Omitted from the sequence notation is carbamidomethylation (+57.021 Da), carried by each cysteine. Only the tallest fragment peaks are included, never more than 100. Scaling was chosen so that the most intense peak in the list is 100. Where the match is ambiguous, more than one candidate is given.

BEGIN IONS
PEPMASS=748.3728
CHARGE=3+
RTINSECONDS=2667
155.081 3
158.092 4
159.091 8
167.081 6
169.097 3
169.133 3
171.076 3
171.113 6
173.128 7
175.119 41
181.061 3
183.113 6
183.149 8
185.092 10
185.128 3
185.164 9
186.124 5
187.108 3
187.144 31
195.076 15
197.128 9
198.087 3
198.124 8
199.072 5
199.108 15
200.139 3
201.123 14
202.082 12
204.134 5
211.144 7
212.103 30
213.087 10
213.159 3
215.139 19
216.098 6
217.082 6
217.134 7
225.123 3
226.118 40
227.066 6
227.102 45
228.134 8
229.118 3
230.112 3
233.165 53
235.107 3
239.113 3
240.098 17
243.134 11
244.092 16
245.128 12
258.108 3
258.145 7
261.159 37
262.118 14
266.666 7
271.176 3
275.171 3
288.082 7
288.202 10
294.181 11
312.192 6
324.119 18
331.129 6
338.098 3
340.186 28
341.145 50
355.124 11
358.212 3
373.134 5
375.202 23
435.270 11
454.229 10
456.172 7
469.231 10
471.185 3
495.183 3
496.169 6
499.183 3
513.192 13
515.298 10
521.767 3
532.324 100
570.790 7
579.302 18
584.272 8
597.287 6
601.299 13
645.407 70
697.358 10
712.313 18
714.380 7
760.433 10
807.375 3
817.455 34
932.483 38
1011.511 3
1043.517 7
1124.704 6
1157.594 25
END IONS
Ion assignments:
m/z 175.12: y1 +R
m/z 288.20: y2 +I
m/z 435.27: y3 +F
m/z 532.32: y4 +P
m/z 266.67: y4++
m/z 645.41: y5 +I
m/z 760.43: y6 +D
m/z 817.46: y7 +G
m/z 932.48: y8 +D
m/z 1157.59: y10 +PQ
m/z 579.30: y10++
m/z 261.16: b2 +LF
m/z 375.20: b3 +N
m/z 601.30: b5 +PE
m/z 714.38: b6 +I
m/z 158.09: y1-NH3
m/z 271.18: y2-NH3
m/z 515.30: y4-NH3
m/z 1043.52: y9-NH3
m/z 521.77: y9-H2O++
m/z 570.79: y10-NH3++
m/z 584.27: b5-NH3
m/z 697.36: b6-NH3
m/z 233.17: a2
m/z 183.15: int IP-CO
m/z 185.09: int DP-CO
m/z 198.12: int PQ-CO
m/z 199.11: int PE-CO
m/z 201.12: int DI-CO
m/z 211.14: int IP
m/z 212.10: int NP
m/z 213.09: int DP
m/z 215.14: int EI-CO
m/z 216.10: int QD-CO
m/z 217.13: int PF-CO
m/z 225.12: int EI-H2O
m/z 226.12: int PQ
m/z 227.10: int PE
m/z 229.12: int DI
m/z 230.11: int EQ-CO
m/z 240.10: int EQ-H2O
m/z 243.13: int EI
m/z 244.09: int QD
m/z 245.13: int PF
m/z 258.11: int EQ
m/z 262.12: int FN
m/z 288.08: int DGD
m/z 340.19: int PEI
m/z 341.15: int NPE
m/z 355.12: int EQD-H2O
m/z 358.21: int IPF
m/z 373.13: int EQD
m/z 454.23: int NPEI
m/z 456.17: int DPQD
m/z 469.23: int PEIE
m/z 513.19: int PQDGD
m/z 597.29: int PEIEQ
m/z 712.31: int PEIEQD
Ranking: {"LFNPEIEQDPQDGDIPFIR": "99%"}
Modified residues: none
Calculated monoisotopic mass: 2242.0906 Da
Cleavages seen: 13 of 18
Order not fixed by the main ion series: L1-F2, P4-E5, E7-D9, P10-Q11

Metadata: Protease for the digest: trypsin. Note that the data were acquired on Q Exactive with HCD fragmentation.